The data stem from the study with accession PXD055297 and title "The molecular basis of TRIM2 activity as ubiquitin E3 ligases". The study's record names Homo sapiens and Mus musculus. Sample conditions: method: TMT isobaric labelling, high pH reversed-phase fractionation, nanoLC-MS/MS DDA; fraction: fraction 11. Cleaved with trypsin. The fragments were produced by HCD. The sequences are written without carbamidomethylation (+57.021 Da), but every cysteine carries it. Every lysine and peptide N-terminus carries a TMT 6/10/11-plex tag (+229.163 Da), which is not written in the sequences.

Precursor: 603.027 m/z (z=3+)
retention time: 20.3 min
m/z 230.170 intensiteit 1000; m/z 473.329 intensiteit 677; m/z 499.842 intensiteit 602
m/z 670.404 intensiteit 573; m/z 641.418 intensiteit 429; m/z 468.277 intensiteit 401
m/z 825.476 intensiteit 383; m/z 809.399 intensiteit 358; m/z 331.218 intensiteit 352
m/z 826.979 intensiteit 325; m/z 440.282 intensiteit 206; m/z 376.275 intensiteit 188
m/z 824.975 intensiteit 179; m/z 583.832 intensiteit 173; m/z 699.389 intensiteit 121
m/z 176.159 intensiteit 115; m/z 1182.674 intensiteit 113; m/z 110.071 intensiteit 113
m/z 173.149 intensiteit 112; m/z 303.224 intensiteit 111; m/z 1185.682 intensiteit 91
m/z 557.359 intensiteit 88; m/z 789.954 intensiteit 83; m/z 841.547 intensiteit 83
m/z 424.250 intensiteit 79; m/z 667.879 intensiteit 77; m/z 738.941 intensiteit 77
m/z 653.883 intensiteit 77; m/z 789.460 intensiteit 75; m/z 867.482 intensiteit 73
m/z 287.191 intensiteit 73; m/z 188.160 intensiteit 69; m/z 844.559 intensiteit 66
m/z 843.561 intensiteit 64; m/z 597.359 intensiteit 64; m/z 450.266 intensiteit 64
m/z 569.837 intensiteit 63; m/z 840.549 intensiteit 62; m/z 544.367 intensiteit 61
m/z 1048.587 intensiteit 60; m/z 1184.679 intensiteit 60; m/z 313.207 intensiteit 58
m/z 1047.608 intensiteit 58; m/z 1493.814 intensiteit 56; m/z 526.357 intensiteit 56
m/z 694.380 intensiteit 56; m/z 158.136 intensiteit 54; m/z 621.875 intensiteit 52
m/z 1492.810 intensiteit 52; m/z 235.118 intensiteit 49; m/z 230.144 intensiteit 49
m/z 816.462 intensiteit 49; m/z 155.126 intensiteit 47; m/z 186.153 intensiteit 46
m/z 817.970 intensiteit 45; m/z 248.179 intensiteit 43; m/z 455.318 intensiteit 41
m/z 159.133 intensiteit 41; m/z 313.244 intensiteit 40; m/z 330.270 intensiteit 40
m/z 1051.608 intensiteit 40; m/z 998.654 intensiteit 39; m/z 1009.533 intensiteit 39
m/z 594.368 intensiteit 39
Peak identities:
  376.275 y1 +K
  473.329 y2 +P
  544.367 y3 +A
  641.418 y4 +P
  499.842 y5^2 +K
  557.359 y6^2 +D
  621.875 y7^2 +E
  670.404 y8^2 +P
  331.218 b1 +T
  468.277 b2 +H
  809.399 b5 +PED
  583.832 b6^2 +K
  667.879 b8^2 +PA
  455.318 y2-H2O
  526.357 y3-H2O
  450.266 b2-H2O
  303.224 a1
  440.282 a2
  235.118 int HP
  699.389 int PEDK
  867.482 int PEDKPA
  110.071 immonium H
  230.170 tag ion
Ranked matches:
  THPEDKPAPK (confidence 0.99)
Elemental formula: C73[13C]12H138N17[15N]3O22; Intensity explained: 64%; Bond coverage: 9 of 9; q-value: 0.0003; Stretches of unproven order: none